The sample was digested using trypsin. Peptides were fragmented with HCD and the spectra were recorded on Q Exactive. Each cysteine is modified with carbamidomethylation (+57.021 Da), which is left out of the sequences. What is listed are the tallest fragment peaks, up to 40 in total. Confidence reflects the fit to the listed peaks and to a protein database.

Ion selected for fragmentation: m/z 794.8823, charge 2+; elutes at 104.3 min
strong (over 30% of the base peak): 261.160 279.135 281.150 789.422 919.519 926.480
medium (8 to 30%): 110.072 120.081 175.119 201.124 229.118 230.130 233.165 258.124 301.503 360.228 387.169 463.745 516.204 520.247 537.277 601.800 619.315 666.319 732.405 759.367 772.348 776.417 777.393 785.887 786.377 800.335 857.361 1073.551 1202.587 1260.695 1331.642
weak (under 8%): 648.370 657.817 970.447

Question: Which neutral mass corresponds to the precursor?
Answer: The expression (m/z − 1.00728) × 2 evaluates to 1587.750 Da.

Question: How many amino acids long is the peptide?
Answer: Residues: 14.

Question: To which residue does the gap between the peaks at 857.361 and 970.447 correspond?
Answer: Delta = 113.086; match: leucine or isoleucine (L/I) (residue mass 113.084).

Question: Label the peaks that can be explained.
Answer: y1 +R = 175.12 | y5 = 520.25 | y6 +V = 619.32 | y7 +L = 732.41 | y8 +G = 789.42 | y9 +H = 926.48 | y9^2 = 463.75 | y10 +F = 1073.55 | y10^2 = 537.28 | y11 +E = 1202.59 | y11^2 = 601.80 | y12 +E = 1331.64 | y12^2 = 666.32 | y13^2 +W = 759.37 | b2 +AW = 258.12 | b3 +E = 387.17 | b4 +E = 516.20 | b6 +FH = 800.34 | b7 +G = 857.36 | b8 +L = 970.45 | y12-NH3^2 = 657.82 | a2 = 230.13 | p-H2O^2 = 785.89 | p-NH3^2 = 786.38 | immonium H = 110.07 | immonium F = 120.08

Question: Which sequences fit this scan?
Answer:
* AWEEFHGLVNSSGR (almost certain, 99%)